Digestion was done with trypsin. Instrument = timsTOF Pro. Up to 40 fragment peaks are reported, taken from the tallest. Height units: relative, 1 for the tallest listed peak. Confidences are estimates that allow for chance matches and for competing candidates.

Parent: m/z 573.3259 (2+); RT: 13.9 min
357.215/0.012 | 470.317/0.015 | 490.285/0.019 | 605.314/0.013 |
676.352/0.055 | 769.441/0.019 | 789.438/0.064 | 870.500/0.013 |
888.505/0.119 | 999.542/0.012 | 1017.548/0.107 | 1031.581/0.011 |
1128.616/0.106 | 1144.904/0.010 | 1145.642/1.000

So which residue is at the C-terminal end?
K (lysine).

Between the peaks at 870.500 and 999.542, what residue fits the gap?
Taking the difference yields 129.042, in agreement with glutamine (Q) with deamidation, residue mass 129.043.

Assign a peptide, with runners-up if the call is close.
KEVIADLTQ(+0.98)K (confidence 98%)

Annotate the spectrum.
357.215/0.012 b3 | 470.317/0.015 none | 490.285/0.019 y4 | 605.314/0.013 y5 |
676.352/0.055 y6 | 769.441/0.019 b7 | 789.438/0.064 y7 | 870.500/0.013 b8 |
888.505/0.119 y8 | 999.542/0.012 b9 | 1017.548/0.107 y9 | 1031.581/0.011 none |
1128.616/0.106 none | 1144.904/0.010 none | 1145.642/1.000 prec

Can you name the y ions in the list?
y4, y5, y6, y7, y8 and y9.

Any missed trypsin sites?
1 missed, following K1.